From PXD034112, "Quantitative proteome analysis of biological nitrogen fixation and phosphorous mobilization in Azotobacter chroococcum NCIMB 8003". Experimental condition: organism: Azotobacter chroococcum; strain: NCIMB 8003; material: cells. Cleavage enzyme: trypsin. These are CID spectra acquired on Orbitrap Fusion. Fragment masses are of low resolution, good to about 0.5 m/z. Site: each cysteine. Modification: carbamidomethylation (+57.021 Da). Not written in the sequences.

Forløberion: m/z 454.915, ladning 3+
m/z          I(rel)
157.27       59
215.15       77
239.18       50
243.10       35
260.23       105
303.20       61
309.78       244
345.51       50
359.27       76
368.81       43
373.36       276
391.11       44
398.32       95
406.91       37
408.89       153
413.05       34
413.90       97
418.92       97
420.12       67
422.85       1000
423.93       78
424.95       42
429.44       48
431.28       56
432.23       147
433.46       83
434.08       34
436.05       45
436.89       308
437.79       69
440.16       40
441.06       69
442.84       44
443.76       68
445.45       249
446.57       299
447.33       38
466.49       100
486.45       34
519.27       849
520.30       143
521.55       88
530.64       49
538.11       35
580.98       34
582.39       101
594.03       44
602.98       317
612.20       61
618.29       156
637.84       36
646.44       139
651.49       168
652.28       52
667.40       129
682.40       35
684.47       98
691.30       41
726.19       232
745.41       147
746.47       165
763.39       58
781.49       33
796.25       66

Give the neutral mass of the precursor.
The neutral mass is 1361.723 Da, from (m/z − 1.00728) × 3.

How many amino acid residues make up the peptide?
It has 12 residues.

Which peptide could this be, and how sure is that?
ASGRPLYVSEQR
Certainty: very high, 99%
Not ruled out: nothing close

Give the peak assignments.
  260.23 y_4++
  303.20 y_2
  309.78 y_5++
  373.36 b_7++
  413.90 b_8-H2O++
  422.85 b_8++
  432.23 y_3
  466.49 b_9++
  519.27 y_4
  520.30 y_4 isotope
  582.39 b_6
  602.98 y_10++
  618.29 y_5
  646.44 y_11++
  745.41 b_7
  763.39 y_6-H2O
  781.49 y_6

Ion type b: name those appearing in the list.
b6, b7, b8 and b9.